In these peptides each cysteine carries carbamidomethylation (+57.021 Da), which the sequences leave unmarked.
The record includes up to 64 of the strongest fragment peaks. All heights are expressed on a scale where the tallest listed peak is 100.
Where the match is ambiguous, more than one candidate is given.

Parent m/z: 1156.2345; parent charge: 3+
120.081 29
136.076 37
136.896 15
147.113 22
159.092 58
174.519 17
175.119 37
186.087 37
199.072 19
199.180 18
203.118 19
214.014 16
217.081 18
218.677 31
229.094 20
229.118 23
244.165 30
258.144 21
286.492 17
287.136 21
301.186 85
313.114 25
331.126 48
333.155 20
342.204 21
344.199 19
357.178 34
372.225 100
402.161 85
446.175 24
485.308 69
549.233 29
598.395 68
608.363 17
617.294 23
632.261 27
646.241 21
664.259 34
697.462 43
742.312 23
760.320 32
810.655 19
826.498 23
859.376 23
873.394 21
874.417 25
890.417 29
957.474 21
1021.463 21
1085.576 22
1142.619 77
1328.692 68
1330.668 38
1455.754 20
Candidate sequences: {"DTNAFDILMGQFANNIEMIWGMQEVLIAGPK": "99%"}
Mods: none; Formula: C155H240N38O46S3; Explained intensity: 70%; Cleavages seen: 17 of 30; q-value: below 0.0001; Source protein: peptidoglycan lytic exotransglycosylase (mltC, B4EUQ6); Precursor neutral mass: 3465.682 Da
Annotation: y4 at 372.23, y3 at 301.19, b4 at 402.16, y11 at 1142.62, y5 at 485.31, y12 at 1328.69, y6 at 598.40, W immonium at 159.09, b3 at 331.13, y7 at 697.46, internal NA at 186.09, internal NIE at 357.18, b6 at 664.26, b7-NH3 at 760.32, y2 at 244.17, b8 at 890.42, F immonium at 120.08, b5 at 549.23, b3-H2O at 313.11, y8 at 826.50, internal DI at 229.12, y1 at 147.11, b9 at 1021.46, b6-H2O at 646.24, internal DIL at 342.20, internal TNA at 287.14, b8-NH3 at 873.39, internal NN at 229.09, internal NAF at 333.16, b2-H2O at 199.07, b2 at 217.08

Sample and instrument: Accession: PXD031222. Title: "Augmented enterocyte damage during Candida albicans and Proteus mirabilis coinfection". The study covers Candida albicans and Proteus mirabilis HI4320. The sample: strain: HI4320; medium: KBM cell culture medium; treatment: none (unconditioned medium); time: 5 h. The digesting enzyme was trypsin. Note that the instrument was Q Exactive HF.